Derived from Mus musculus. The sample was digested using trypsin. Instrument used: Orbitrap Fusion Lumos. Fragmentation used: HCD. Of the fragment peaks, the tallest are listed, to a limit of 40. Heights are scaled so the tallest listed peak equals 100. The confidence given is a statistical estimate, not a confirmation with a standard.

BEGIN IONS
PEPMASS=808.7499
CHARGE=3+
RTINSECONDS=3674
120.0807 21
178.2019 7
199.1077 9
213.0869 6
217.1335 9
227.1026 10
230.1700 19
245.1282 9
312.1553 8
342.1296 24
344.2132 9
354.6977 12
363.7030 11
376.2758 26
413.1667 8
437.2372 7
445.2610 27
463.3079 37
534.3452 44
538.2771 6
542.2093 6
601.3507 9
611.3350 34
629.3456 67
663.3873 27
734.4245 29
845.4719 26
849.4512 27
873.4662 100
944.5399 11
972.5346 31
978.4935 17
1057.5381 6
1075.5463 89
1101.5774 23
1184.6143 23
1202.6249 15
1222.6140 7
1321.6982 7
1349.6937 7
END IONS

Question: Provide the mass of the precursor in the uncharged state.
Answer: The calculation (m/z − 1.00728) × 3 returns 2423.228 Da.

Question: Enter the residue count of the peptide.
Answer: It contains 18 residues.

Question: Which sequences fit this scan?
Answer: {"(tmt)-NTPSPFVETFPEDAEASK(tmt)": "firm"}

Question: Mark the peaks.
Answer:
F immonium: 120.08
int. TP: 199.11
int. PF-CO: 217.13
int. PE: 227.10
cleaved tag: 230.17
int. PF: 245.13
int. PED: 342.13
b1: 344.21
y1: 376.28
int. PEDA: 413.17
b2: 445.26
y2: 463.31
y3: 534.35
y8^2: 538.28
int. PEDAE: 542.21
a4: 601.35
b4-H2O: 611.34
b4: 629.35
y4: 663.39
y5: 734.42
a6: 845.47
y6: 849.45
b6: 873.47
a7: 944.54
b7: 972.53
y7: 978.49
y8-H2O: 1057.54
y8: 1075.55
b8: 1101.58
b9-H2O: 1184.61
b9: 1202.62
y9: 1222.61
a10: 1321.70
b10: 1349.69

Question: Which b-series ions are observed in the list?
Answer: b1, b2, b4, b6, b7, b8, b9 and b10.

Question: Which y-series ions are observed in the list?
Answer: y1, y2, y3, y4, y5, y6, y7, y8 and y9.

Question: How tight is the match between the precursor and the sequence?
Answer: theoretical_mz=808.7493; error=+0.7 ppm.